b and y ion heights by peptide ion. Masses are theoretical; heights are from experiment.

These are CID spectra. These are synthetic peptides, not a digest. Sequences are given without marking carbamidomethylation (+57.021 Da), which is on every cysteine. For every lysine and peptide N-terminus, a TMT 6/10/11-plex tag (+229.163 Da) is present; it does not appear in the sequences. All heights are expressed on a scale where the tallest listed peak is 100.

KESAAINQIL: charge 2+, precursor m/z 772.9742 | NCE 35
473.292 6 b5++
529.834 10 b6++
586.856 12 b7++
587.428 9 b1
650.885 100 b8++
707.427 96 b9++
716.471 6 b2
803.503 1 b3
874.540 3 b4
945.577 6 b5
1058.661 11 b6
1172.704 5 b7
1300.763 1 b8

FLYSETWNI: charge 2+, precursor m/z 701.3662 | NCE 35
246.145 31 y2
377.239 7 b1
432.224 15 y3
490.323 13 b2
533.272 16 y4
653.386 47 b3
662.314 11 y5
740.418 7 b4
749.346 11 y6
869.461 53 b5
912.410 5 y7
970.508 93 b6
1025.494 5 y8
1156.588 100 b7
1270.631 5 b8

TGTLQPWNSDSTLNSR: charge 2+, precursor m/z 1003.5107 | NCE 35
331.218 4 b1
376.194 9 y3
388.239 5 b2
489.287 18 b3
590.326 3 y5
602.371 24 b4
677.358 65 y6
702.829 12 y12++
730.430 79 b5
792.385 7 y7
809.895 2 y14++
827.482 3 b6
838.405 3 y15++
879.417 11 y8
993.460 4 y9
1013.562 4 b7
1127.605 8 b8
1179.539 5 y10
1214.637 3 b9
1276.592 100 y11
1329.664 41 b10
1404.650 10 y12
1416.696 2 b11
1517.743 8 b12
1618.782 2 y14
1630.827 4 b13
1675.803 7 y15
1744.870 1 b14
1831.902 4 b15

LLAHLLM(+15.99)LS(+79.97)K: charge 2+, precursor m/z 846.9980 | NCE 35
343.254 33 b1
376.276 75 y1
445.805 51 b6++
456.338 46 b2
458.742 3 y5++
515.284 5 y6++
527.375 78 b3
543.274 35 y2
575.865 8 b8++
583.814 5 y7++
619.333 4 y8++
656.358 20 y3
659.364 27 b9++
664.434 52 b4
675.875 12 y9++
777.518 100 b5
803.394 29 y4
890.602 66 b6
916.478 26 y5
1029.562 12 y6
1037.638 38 b7
1150.722 59 b8
1166.621 35 y7
1237.658 28 y8
1317.720 5 b9
1350.742 15 y9

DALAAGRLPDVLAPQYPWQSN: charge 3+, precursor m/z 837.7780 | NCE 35
345.197 1 b1
499.303 2 b8++
605.343 2 b10++
631.283 10 y5
654.877 5 b11++
711.419 24 b12++
746.938 100 b13++
794.347 5 y6
795.464 3 b14++
859.494 8 b15++
941.025 35 b16++
989.552 1 b17++
1019.458 34 y8
1082.591 3 b18++
1090.495 6 y9
1146.621 3 b19++

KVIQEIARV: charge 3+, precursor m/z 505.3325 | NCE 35
294.218 22 b1++
343.752 44 b2++
400.294 44 b3++
458.309 22 y4
464.323 33 b4++
528.845 100 b5++
585.387 44 b6++
587.428 11 b1
620.905 33 b7++
715.410 33 y6
828.494 11 y7

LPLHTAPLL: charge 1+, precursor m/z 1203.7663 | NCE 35
343.254 3 b1
440.307 2 b2
553.391 11 b3
651.382 6 y6
690.450 26 b4
791.498 42 b5
861.519 45 y8
862.535 100 b6
959.588 7 b7
1072.672 32 b8